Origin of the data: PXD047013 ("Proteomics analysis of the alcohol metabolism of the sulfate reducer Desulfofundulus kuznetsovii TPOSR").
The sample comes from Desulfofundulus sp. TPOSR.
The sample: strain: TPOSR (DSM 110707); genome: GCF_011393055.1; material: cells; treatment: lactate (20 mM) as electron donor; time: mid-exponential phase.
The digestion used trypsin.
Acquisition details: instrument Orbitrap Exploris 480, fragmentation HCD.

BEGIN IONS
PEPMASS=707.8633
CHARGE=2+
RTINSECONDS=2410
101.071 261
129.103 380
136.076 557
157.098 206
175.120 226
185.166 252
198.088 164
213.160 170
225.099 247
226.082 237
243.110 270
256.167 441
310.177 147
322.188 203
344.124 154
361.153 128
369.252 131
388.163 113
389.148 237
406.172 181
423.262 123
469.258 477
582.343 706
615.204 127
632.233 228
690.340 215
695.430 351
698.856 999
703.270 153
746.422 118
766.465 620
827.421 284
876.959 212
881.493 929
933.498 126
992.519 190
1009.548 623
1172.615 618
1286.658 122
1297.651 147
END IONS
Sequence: QNYQDAILFFR - 0.99
Calculated mass: 1413.7041 Da
Error: +5.6 ppm
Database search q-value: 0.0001
Residues whose order the peaks leave open: none
What each peak is:
m/z 698.856: prec-18^2
m/z 881.493: y7
m/z 582.343: y4
m/z 1009.548: y8
m/z 766.465: y6
m/z 1172.615: y9
m/z 136.076: Y immonium
m/z 469.258: y3
m/z 695.430: y5
m/z 243.110: b2
m/z 101.071: a1
m/z 225.099: b2-18
m/z 389.148: b3-17
m/z 226.082: b2-17
m/z 632.233: b5-17
m/z 175.120: y1
m/z 322.188: y2
m/z 992.519: y8-17
m/z 406.172: b3
m/z 703.270: b6-17
m/z 1286.658: y10
m/z 388.163: b3-18
Apparently also in the isolation window: GVVLVDEIENGLHHSVLYK [z=3] - b2 157.098, b3 256.167, y2 310.177, b4 369.252, y3 423.262, y6 746.422